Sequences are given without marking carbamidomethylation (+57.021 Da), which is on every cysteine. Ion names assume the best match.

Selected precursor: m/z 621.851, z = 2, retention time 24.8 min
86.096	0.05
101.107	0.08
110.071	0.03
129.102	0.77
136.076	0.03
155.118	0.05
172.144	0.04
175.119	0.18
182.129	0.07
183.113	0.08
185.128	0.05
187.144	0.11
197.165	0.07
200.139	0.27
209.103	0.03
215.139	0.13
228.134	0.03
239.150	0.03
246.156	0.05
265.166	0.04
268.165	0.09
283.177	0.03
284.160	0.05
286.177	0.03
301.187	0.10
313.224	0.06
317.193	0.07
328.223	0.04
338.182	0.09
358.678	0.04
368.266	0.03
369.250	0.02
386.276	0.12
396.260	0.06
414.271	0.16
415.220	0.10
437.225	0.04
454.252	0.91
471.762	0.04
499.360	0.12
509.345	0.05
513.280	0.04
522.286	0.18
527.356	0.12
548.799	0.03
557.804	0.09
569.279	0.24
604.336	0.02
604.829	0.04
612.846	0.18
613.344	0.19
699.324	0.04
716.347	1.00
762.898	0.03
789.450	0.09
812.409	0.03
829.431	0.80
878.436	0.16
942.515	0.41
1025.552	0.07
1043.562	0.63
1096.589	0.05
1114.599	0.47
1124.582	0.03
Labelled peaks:
| m/z | ion |
|---|---|
| 175.119 | y1 |
| 246.156 | y2 |
| 317.193 | y3 |
| 454.252 | y4 |
| 569.279 | y5 |
| 716.347 | y6 |
| 358.678 | y6++ |
| 829.431 | y7 |
| 415.220 | y7++ |
| 942.515 | y8 |
| 471.762 | y8++ |
| 1043.562 | y9 |
| 522.286 | y9++ |
| 1114.599 | y10 |
| 557.804 | y10++ |
| 200.139 | b2 |
| 301.187 | b3 |
| 414.271 | b4 |
| 527.356 | b5 |
| 789.450 | b7 |
| 437.225 | y4-NH3 |
| 699.324 | y6-NH3 |
| 812.409 | y7-NH3 |
| 1025.552 | y9-H2O |
| 513.280 | y9-H2O++ |
| 1096.589 | y10-H2O |
| 548.799 | y10-H2O++ |
| 182.129 | b2-H2O |
| 183.113 | b2-NH3 |
| 283.177 | b3-H2O |
| 284.160 | b3-NH3 |
| 396.260 | b4-H2O |
| 509.345 | b5-H2O |
| 101.107 | a1 |
| 172.144 | a2 |
| 386.276 | a4 |
| 499.360 | a5 |
| 612.846 | p-H2O++ |
| 613.344 | p-NH3++ |
| 187.144 | internal TL-CO |
| 209.103 | internal HA |
| 215.139 | internal TL |
| 268.165 | internal ATL-H2O |
| 286.177 | internal ATL |
| 328.223 | internal TLI |
| 86.096 | imm L/I |
| 110.071 | imm H |
Peptide: KATLIFDHAAR (almost certain, 99%)
Mods: none; Theoretical neutral mass: 1241.6881 Da; Backbone bonds with an ion: 10 of 10; Order not shown by the fragments: none

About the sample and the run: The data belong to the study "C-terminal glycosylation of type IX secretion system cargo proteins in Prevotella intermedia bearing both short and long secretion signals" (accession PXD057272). In terms of species, the sample is from Prevotella intermedia ATCC 25611 = DSM 20706. Sample conditions: strain: ATCC 25611; medium: brain-heart infusion and tryptic soy broth with hemin, vitamin K and cysteine; time: 24 h growth. For digestion, trypsin was used. MS instrument: Orbitrap Fusion Lumos.